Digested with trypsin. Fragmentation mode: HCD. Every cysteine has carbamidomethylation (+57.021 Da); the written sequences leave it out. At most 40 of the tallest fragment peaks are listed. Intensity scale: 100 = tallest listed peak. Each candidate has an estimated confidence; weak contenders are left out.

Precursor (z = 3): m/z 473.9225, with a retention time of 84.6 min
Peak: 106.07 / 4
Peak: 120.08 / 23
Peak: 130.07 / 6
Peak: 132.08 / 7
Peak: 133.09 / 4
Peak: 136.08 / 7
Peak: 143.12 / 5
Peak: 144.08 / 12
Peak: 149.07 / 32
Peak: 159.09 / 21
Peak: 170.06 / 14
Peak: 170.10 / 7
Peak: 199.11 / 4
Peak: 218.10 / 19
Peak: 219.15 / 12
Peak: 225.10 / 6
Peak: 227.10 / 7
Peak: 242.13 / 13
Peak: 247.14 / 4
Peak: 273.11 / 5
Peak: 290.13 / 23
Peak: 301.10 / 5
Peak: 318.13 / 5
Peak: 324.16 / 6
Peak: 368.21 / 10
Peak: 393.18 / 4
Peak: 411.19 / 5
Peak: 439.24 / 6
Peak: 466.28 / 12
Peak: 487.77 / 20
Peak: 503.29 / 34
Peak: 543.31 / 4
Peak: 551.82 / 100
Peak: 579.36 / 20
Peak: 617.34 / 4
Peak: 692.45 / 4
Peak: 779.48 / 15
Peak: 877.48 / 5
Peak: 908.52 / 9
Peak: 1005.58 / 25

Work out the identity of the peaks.
466.28 y3; 579.36 y4; 692.45 y5; 779.48 y6; 908.52 y7; 1005.58 y8; 503.29 y8++; 551.82 y9++; 368.21 y9+++; 617.34 y10++; 318.13 b2; 290.13 a2; 199.11 internal PE-CO; 227.10 internal PE; 324.16 internal PPE; 411.19 internal PPES; 136.08 Y immonium; 159.09 W immonium

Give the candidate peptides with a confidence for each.
WMPPESILYRK
Chance of being right: 0.99